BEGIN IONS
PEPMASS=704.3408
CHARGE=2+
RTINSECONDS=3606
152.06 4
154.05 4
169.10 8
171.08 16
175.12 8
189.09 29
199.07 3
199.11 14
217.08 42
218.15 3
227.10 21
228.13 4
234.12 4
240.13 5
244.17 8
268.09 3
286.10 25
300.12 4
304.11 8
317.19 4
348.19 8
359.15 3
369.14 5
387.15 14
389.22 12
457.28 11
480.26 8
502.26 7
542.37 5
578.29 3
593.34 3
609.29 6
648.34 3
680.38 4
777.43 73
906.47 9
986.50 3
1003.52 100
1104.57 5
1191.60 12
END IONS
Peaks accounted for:
  175.12 y1+ +R
  317.19 y3+ +AA
  480.26 y4+ +Y
  593.34 y5+ +L
  680.38 y6+ +S
  777.43 y7+ +P
  389.22 y7++
  906.47 y8+ +E
  1003.52 y9+ +P
  502.26 y9++
  1104.57 y10+ +T
  1191.60 y11+ +S
  217.08 b2+ +SE
  304.11 b3+ +S
  986.50 y9-NH3+
  199.07 b2-H2O+
  286.10 b3-H2O+
  387.15 b4-H2O+
  189.09 a2+
  199.11 TP internal
  227.10 PE internal
  348.19 LYA internal
First choice: SESTPEPSLYAAR
Certainty: secure
Not ruled out: nothing close
Monoisotopic mass: 1406.6678 Da
Protein match: Iron-sulfur-binding protein, RdxA/RdxB/FixG family (SPO3522, Q5LMP1)

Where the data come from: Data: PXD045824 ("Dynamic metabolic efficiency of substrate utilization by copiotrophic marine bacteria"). Organisms in this study: Alteromonas macleodii and Ruegeria pomeroyi DSS-3. Sample details: strain: DSS-3; material: cells; medium: glucose + acetate. Protein digestion was performed with trypsin. Tandem mass spectra were obtained on Orbitrap Fusion.